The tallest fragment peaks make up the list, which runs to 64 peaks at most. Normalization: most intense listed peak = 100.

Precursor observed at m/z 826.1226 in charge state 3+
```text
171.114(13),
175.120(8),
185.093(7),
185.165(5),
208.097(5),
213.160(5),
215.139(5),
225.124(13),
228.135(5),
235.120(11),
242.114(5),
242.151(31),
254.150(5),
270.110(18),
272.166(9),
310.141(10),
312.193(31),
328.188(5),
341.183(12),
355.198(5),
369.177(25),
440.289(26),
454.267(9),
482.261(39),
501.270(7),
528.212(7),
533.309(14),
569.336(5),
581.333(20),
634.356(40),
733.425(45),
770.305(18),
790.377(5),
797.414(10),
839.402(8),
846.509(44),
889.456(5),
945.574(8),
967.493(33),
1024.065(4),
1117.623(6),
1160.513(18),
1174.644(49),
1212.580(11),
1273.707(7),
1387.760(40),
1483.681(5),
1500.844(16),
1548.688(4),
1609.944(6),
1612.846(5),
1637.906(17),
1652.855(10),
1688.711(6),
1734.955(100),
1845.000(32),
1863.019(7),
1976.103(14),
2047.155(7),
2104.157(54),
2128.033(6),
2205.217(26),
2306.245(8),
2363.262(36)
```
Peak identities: 175.120 -> y1, 533.309 -> y5, 634.356 -> y6, 733.425 -> y7, 846.509 -> y8, 945.574 -> y9, 1117.623 -> y10, 1174.644 -> y11, 1273.707 -> y12, 1387.760 -> y13, 1500.844 -> y14, 1637.906 -> y15, 1734.955 -> y16, 1863.019 -> y17, 1976.103 -> y18, 2047.155 -> y19, 1024.065 -> y19 2+, 2104.157 -> y20, 2205.217 -> y21, 2306.245 -> y22, 2363.262 -> y23, 171.114 -> b2, 272.166 -> b3, 501.270 -> b6, 1845.000 -> y17-H2O, 254.150 -> b3-H2O, 355.198 -> b4-H2O, 1612.846 -> b16-H2O, 185.165 -> int VL-CO, 213.160 -> int VL, 228.135 -> int IN, 235.120 -> int PH, 242.151 -> int IQ
Top hit: IGTTGAIQPHINVGD(cam)VLVTTASVR
Reliability: good
PTMs: carbamidomethylation on D15 | Monoisotopic mass: 2475.3445 Da | Error: +0.6 ppm | Backbone bonds with an ion: 20 of 23 | Measured neutral mass: 2475.346 Da | Order not fixed by the main ion series: T20-V23

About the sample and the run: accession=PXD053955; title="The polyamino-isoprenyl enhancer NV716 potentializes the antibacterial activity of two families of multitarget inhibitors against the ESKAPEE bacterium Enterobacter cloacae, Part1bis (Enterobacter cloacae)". In terms of species, the sample is from Enterobacter cloacae. The sample: strain: ATCC 23355; material: cell lysate; extract: streptavidin enrichment of click-labelled proteins. Enzyme: trypsin. Spectra from Q Exactive Plus. Charge deconvolution was applied to those fragments whose charge was readable.